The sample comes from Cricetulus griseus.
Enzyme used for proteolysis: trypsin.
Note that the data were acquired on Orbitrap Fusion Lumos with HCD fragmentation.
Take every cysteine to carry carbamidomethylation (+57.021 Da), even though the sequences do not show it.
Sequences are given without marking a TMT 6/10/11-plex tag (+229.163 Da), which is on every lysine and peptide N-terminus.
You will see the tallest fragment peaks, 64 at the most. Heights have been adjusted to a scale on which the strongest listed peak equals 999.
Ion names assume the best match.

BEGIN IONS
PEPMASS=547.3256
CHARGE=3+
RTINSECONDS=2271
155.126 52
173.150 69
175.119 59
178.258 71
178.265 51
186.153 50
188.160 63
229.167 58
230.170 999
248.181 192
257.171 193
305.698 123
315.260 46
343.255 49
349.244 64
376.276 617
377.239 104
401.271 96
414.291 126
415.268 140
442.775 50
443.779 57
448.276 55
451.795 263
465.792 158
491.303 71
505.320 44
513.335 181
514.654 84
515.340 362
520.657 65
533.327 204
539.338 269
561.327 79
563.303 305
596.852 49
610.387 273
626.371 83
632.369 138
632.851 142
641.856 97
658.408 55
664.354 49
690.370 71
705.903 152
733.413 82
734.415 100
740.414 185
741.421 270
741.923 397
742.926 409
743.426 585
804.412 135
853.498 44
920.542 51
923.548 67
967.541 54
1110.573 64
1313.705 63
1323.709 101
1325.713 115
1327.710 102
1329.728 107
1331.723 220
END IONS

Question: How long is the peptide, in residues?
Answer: The peptide is 8 residues long.

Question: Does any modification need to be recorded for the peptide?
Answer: No.

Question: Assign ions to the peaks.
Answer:
- y1 +K, 376.28
- y2 +D, 491.30
- y5^2 +TQK, 539.34
- y6^2 +D, 596.85
- y7^2 +A, 632.37
- b1 +F, 377.24
- b2 +A, 448.28
- b3 +D, 563.30
- b4 +T, 664.35
- b7^2 +QKD, 632.85
- a1, 349.24
- tag ion, 230.17

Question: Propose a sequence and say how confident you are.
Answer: FADTQKDK
Estimated probability: 99%

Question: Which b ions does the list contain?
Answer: b1, b2, b3, b4 and b7.